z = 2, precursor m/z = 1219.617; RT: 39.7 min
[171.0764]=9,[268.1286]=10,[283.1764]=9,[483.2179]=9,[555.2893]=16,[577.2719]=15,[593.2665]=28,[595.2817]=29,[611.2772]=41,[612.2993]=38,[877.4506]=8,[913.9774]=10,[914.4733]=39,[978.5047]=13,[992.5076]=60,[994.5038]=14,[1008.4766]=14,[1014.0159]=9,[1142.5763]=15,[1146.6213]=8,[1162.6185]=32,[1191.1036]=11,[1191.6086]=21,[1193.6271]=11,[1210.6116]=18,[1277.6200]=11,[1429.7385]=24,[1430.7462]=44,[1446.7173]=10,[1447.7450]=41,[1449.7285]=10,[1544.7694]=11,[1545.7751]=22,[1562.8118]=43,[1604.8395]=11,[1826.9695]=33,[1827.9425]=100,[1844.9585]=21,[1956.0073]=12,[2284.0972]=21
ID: GPP[Oxidation]GSAGAPGKDGLNGLPGPIGPP[Oxidation]GP[Oxidation]R (very low); or GPP[Oxidation]GSAGAPGKDGLNGLPGPIGP[Oxidation]P[Oxidation]GPR (very low)
Localization is not certain.
Fragment annotation under the best match: 171.0764 (int P[Oxidation]G), 268.1286 (b3), 283.1764 (int PGK), 483.2179 (b6), 555.2893 (y5), 593.2665 (b8-H2O), 595.2817 (y6-NH3), 611.2772 (b8), 612.2993 (y6), 913.9774 (b21++), 914.4733 (y19++), 978.5047 (y21++), 1008.4766 (b12), 1014.0159 (y22++), 1142.5763 (y25++), 1146.6213 (y12), 1191.1036 (y26++), 1191.6086 (y26++ 13C), 1210.6116 (precursor-H2O++), 1430.7462 (y15), 1545.7751 (y16), 1826.9695 (b21), 1827.9425 (y19), 1956.0073 (y21)

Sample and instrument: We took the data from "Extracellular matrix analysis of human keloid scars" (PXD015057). The sample was sourced from Homo sapiens. Experimental condition: material: dermis (de-epithelialized skin); extract: 4 M guanidine hydrochloride (integral ECM fraction). Enzyme: trypsin. Tandem mass spectra were obtained on Q Exactive.